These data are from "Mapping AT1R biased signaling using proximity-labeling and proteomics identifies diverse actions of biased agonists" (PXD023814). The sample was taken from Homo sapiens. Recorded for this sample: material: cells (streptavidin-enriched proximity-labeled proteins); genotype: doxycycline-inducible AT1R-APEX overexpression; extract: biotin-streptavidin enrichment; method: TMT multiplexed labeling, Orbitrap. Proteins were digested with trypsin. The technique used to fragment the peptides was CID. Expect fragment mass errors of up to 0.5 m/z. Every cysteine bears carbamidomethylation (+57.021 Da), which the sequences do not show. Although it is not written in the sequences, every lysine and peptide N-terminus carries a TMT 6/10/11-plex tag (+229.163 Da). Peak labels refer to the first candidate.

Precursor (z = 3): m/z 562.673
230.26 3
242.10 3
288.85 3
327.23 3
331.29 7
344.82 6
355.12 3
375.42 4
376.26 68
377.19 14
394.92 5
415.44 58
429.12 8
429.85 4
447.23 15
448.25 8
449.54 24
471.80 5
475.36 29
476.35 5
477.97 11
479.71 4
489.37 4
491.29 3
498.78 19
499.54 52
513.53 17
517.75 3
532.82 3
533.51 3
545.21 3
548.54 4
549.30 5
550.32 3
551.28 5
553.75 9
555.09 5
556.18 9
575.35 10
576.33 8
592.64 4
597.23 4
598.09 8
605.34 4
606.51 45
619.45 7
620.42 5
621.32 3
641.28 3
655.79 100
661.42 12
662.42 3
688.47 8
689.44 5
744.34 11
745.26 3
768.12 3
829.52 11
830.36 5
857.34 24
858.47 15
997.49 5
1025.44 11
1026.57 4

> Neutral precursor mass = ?
Evaluating 3 × (m/z − 1.00728) gives 1684.997 Da.

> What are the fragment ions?
y1 at 376.26, y2 at 475.36, y3 at 661.42, y5 at 829.52, y6++ at 471.80, b6 at 744.34, b7 at 857.34, b8++ at 477.97, b9 at 1025.44, b9++ at 513.53, b10++ at 606.51, b11++ at 655.79, y5++ or b3 at 415.44, y1 iso1 at 377.19, y2 iso1 at 476.35, y3 iso1 at 662.42, b6 iso1 at 745.26, y5 iso1 at 830.36, b7 iso1 at 858.47, b9 iso1 at 1026.57

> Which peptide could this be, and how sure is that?
GAGSLELPAWVK
Probability: 98%